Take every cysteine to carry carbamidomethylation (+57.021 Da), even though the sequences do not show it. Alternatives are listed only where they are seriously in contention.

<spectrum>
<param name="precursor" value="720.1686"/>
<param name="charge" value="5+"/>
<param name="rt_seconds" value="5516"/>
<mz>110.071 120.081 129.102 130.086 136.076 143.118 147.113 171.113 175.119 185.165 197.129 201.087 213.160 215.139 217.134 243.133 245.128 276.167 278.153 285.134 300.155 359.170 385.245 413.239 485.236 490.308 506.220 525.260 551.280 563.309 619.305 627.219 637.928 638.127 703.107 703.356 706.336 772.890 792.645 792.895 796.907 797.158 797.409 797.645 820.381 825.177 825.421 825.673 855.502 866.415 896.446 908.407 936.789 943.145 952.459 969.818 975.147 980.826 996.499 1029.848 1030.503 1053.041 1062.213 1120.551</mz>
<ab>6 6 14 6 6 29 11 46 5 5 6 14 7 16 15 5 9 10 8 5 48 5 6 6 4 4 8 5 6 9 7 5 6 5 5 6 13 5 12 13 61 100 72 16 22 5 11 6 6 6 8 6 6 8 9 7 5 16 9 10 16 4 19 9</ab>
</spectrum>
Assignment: VAEIPFNSTNKYQLSIHEREDSPQSHVLVMK - 0.90
Modified residues: none | Formula: C158H250N44O50S | Monoisotopic mass: 3595.8093 Da | Explained intensity: 30% | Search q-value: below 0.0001 | From protein: Sodium/potassium-transporting ATPase subunit alpha-2 (Atp1a2, Q6PIE5) | Location: 475-505 | Precursor neutral mass: 3595.807 Da
Ions assigned:
ion	m/z
b3	300.155
b2	171.113
a2	143.118
y25^3+	980.826
y1-H2O	129.102
y1	147.113
y26^3+	1029.848
y17^2+	996.499
y10^2+	563.309
y2	278.153
y15^2+	896.446
F immonium	120.081
a4	385.245
Y immonium	136.076
H immonium	110.071
y1-NH3	130.086
b4	413.239
internal PFN	359.170
y18^2+	1053.041
y4	490.308

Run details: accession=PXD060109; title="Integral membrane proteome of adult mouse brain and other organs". In terms of species, the sample is from Mus musculus. The sample: genotype: wild type; material: forebrain; extract: integral membrane fraction (carbonate-extracted); time: adult. For digestion, trypsin was used.